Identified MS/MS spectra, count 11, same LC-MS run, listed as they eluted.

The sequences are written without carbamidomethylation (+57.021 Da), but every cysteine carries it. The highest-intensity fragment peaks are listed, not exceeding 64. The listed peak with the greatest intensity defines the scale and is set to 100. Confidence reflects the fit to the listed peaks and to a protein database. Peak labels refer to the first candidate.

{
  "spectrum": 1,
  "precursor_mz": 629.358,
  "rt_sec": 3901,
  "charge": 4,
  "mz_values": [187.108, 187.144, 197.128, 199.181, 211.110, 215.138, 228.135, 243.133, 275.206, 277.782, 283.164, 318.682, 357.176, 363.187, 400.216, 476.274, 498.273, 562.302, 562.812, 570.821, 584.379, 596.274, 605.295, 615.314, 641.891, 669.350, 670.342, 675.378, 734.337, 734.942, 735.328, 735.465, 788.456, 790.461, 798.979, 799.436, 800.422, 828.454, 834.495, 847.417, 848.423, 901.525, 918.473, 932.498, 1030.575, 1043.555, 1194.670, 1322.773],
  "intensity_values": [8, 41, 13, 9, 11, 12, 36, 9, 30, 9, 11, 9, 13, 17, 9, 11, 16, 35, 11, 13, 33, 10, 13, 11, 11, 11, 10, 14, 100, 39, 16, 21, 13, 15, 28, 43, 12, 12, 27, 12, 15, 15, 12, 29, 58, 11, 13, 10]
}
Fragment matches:
734.337	b6
734.942	y13²⁺
584.379	y10²⁺
275.206	y2
798.979	y14²⁺
834.495	y15²⁺
790.461	y14-NH3²⁺
605.295	b5
847.417	b7
641.891	y11²⁺
670.342	b6-CH4SO
400.216	internal IAQS
Likeliest peptide: M(+15.99)KTDIEIAQSVDLRPITNVVKK
Confidence in the match: very likely, 90%

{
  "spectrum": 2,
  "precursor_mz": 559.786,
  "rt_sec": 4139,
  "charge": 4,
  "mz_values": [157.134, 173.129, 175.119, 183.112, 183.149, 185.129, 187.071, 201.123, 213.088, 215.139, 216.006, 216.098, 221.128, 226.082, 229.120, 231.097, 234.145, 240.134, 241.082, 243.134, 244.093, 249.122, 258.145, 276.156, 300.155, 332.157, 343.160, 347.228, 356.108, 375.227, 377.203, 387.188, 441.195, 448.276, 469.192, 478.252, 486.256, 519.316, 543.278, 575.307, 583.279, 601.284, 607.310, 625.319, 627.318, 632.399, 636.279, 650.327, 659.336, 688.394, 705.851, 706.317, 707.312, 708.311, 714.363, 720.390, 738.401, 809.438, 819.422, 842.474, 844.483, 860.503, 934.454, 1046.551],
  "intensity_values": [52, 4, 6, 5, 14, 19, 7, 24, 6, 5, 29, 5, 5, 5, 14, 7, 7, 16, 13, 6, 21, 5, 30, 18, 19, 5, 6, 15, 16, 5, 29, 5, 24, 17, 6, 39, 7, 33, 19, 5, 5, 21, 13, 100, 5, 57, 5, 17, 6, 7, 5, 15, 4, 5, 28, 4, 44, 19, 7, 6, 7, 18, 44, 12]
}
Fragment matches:
625.319	y5
738.401	y6
478.252	y4
258.145	b2
377.203	y3
714.363	b6
201.123	internal EV-CO
244.093	internal NE
601.284	b5
809.438	y7
543.278	b9²⁺
276.156	y2
650.327	b11²⁺
240.134	b2-H2O
229.120	internal EV
607.310	y5-H2O
231.097	internal TE
486.256	b4
213.088	internal TE-H2O
343.160	internal NEV
583.279	b5-H2O
387.188	b3
216.098	internal NE-CO
705.851	b12-NH3²⁺
249.122	internal FT
221.128	internal FT-CO
226.082	internal NE-H2O
720.390	y6-H2O
Likeliest peptide: KEEVDLKNEVDQAIFTTEK
Confidence in the match: very likely, 90%
Looks chimeric with: ALDMLEAVEK/2 at m/z 559.79, with b2 185.129, b3 300.155, y3 375.227, y5 575.307, y8 934.454

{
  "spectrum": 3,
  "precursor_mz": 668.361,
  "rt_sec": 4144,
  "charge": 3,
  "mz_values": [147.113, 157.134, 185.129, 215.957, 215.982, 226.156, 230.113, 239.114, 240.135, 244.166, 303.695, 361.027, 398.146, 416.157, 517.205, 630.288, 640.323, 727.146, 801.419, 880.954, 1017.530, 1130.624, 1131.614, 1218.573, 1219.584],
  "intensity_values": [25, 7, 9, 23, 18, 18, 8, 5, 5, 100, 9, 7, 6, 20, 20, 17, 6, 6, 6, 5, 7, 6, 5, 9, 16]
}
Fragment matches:
244.166	y2
147.113	y1
517.205	internal THYD
416.157	internal HYD
226.156	y2-H2O
185.129	b2
230.113	internal TQ
157.134	a2
1130.624	b11
239.114	internal TH
Likeliest peptide: IATQKGDVFGILTHYDPK
Confidence in the match: very likely, 90%

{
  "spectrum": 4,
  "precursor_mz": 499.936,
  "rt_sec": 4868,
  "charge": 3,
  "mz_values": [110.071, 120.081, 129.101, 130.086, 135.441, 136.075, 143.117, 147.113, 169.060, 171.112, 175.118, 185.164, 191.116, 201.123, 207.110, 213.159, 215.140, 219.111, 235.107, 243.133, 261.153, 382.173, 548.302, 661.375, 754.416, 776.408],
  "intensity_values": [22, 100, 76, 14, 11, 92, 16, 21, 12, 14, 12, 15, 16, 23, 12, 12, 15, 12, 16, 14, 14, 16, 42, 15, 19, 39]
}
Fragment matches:
120.081	F immonium
136.075	Y immonium
129.101	y1-H2O
548.302	y5
776.408	y7
147.113	y1
382.173	b3
191.116	a2
235.107	internal YA
143.117	internal AV-CO
661.375	y6
171.112	internal AV
130.086	y1-NH3
207.110	internal YA-CO
219.111	b2
Likeliest peptide: AFYAVAVDLAQTTK
Confidence in the match: very likely, 90%

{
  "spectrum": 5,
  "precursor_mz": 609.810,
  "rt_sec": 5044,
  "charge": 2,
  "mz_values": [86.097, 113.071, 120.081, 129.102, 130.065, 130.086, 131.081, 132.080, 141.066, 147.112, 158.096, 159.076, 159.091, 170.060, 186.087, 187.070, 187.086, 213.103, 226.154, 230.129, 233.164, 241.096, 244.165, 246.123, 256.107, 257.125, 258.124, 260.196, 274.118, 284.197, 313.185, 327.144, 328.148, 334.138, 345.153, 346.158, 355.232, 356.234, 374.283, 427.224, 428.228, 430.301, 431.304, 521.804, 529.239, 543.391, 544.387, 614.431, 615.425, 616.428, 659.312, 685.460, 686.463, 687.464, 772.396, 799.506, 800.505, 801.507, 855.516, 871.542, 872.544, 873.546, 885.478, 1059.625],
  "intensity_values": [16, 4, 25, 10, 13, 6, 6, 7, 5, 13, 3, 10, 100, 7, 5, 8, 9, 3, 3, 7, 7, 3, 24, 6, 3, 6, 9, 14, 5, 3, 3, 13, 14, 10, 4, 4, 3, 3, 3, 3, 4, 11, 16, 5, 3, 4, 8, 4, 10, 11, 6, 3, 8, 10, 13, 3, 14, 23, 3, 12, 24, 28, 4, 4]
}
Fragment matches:
159.091	W immonium
120.081	F immonium
244.165	y2
86.097	L/I immonium
147.112	y1
772.396	y6
129.102	y1-H2O
334.138	b3
159.076	a2
187.070	b2
130.086	y1-NH3
659.312	y5
885.478	y7
226.154	y2-H2O
529.239	internal INWD
Likeliest peptide: GEFIINWDPK
Confidence in the match: near certain, 99%

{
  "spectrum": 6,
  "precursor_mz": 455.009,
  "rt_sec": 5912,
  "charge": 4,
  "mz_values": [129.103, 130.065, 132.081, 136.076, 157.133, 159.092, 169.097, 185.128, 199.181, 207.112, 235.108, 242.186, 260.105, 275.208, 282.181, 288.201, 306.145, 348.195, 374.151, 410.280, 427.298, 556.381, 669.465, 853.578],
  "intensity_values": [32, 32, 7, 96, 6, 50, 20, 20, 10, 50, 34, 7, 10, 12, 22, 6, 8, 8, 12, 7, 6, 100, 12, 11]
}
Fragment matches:
556.381	y5
136.076	Y immonium
159.092	W immonium
207.112	internal AY-CO
235.108	internal AY
129.103	y1-H2O
282.181	internal IPA
185.128	internal AL
169.097	internal PA
669.465	y6
275.208	y2
374.151	b3
853.578	y8
260.105	b2
306.145	internal AYA
242.186	internal IK
427.298	y8²⁺
157.133	internal AL-CO
Likeliest peptide: MQNLGWAYALIPAIKK
Confidence in the match: very likely, 90%

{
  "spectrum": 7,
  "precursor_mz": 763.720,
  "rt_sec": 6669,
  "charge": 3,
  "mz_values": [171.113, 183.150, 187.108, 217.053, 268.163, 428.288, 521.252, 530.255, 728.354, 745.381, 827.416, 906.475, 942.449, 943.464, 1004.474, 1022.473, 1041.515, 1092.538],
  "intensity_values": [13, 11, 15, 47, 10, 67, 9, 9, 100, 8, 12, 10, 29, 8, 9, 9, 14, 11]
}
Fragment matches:
728.354	y6
942.449	y8
187.108	b2
1041.515	y9
827.416	y7
268.163	b3-H2O
530.255	b5
1022.473	b9
1004.474	b9-H2O
Likeliest peptide: VSVEDDYTLIIVDVPTPEER
Confidence in the match: very likely, 90%

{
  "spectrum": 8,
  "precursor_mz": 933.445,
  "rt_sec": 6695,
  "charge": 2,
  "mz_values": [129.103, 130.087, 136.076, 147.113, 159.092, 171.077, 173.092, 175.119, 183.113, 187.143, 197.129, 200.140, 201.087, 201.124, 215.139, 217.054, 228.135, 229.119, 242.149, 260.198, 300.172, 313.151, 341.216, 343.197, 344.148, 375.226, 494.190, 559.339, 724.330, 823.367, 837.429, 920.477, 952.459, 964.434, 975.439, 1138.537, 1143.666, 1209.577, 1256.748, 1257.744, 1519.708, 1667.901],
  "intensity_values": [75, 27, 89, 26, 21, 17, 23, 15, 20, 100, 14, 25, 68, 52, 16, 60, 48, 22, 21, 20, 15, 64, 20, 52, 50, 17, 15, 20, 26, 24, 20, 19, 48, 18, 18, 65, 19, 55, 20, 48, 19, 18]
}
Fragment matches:
136.076	Y immonium
129.103	y1-H2O
201.087	b2
1138.537	y9
1209.577	y10
952.459	y8
130.087	y1-NH3
147.113	y1
173.092	a2
159.092	W immonium
837.429	y7
260.198	y2
559.339	y5
375.226	y3
Likeliest peptide: AELDDLAWDYDAIDIK
Confidence in the match: near certain, 99%

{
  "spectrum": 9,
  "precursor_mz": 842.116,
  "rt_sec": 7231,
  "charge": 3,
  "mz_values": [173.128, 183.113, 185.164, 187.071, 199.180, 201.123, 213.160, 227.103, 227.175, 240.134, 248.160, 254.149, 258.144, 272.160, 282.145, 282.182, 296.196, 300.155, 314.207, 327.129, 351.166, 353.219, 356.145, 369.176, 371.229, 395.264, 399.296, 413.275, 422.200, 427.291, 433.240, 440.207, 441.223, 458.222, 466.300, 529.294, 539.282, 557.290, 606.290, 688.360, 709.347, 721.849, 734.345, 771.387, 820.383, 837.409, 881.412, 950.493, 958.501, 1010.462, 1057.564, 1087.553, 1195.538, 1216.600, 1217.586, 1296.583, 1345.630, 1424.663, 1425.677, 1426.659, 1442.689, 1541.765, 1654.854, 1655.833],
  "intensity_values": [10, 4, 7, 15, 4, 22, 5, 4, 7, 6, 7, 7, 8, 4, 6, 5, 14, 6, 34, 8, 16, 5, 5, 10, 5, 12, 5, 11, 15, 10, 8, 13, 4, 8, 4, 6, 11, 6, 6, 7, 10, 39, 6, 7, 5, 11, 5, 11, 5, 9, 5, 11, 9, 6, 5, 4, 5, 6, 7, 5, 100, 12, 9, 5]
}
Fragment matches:
1442.689	y12
721.849	y12²⁺
314.207	internal LSI
201.123	internal LS
187.071	b2
296.196	internal LSI-H2O
1541.765	y13
539.282	b6-H2O
837.409	y7
950.493	y8
413.275	internal VLSI
1087.553	y9
709.347	y6
427.291	internal LSIL
369.176	b4-H2O
173.128	internal LS-CO
1654.854	y14
458.222	b5
433.240	y4
258.144	internal GLS
185.164	internal VL-CO
771.387	y13²⁺
248.160	y2
227.175	internal IL
557.290	b6
529.294	a6
240.134	internal GLS-H2O
1216.600	y10
606.290	internal PEEHL
734.345	internal PEEHLQ
300.155	b3
282.145	b3-H2O
356.145	internal PEE
820.383	y7-NH3
213.160	internal VL
1345.630	y11
371.229	internal LSAV
183.113	internal LS-H2O
199.180	internal IL-CO
227.103	internal PE
272.160	a3
Likeliest peptide: EGLSAVLSILVPEEHLQFEGQTK
Confidence in the match: near certain, 99%

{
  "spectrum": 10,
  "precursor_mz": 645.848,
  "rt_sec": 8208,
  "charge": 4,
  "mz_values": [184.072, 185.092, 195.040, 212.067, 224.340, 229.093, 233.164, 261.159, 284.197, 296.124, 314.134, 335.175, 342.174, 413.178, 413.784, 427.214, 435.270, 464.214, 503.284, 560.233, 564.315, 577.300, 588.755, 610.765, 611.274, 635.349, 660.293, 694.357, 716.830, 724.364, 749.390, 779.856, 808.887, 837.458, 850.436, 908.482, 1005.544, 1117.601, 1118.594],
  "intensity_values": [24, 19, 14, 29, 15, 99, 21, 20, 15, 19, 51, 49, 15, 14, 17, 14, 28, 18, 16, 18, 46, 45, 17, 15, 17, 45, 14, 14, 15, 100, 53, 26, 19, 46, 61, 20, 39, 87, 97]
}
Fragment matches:
1118.594	y10 M+1
1117.601	y10
850.436	y7
749.390	y6
314.134	internal PSE
564.315	y4
635.349	y5
435.270	y3
296.124	internal PSE-H2O
284.197	b3
427.214	internal PSEI
Likeliest peptide: LGLFLAMQYPSEIPGITNAEFIR
Confidence in the match: very likely, 90%

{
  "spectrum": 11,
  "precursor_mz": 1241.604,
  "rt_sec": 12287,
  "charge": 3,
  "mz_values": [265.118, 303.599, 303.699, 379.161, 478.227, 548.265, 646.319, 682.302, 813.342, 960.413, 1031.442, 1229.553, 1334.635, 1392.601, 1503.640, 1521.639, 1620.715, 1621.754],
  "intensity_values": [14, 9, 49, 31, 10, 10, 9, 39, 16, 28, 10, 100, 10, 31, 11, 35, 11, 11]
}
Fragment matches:
1229.553	y11
682.302	y6
1521.639	y13
1392.601	y12
379.161	b3
960.413	y8
813.342	y7
265.118	b2
1503.640	y13-H2O
1620.715	y14
1334.635	b12
478.227	b4
1031.442	y9
646.319	b6-H2O
Likeliest peptide: TYNVSVEIDEALLSEVLNLVEYPTAFMGSFDEK
Confidence in the match: very likely, 90%

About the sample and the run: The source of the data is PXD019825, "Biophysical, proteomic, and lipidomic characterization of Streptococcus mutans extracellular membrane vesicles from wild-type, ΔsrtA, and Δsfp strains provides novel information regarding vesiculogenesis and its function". The specimen is from Streptococcus mutans serotype C. Recorded for this sample: material: cytoplasmic membrane; medium: Terleckyj defined medium; genotype: srtA deletion. Digestion protease: trypsin. Measurements were performed with Q Exactive HF as the instrument.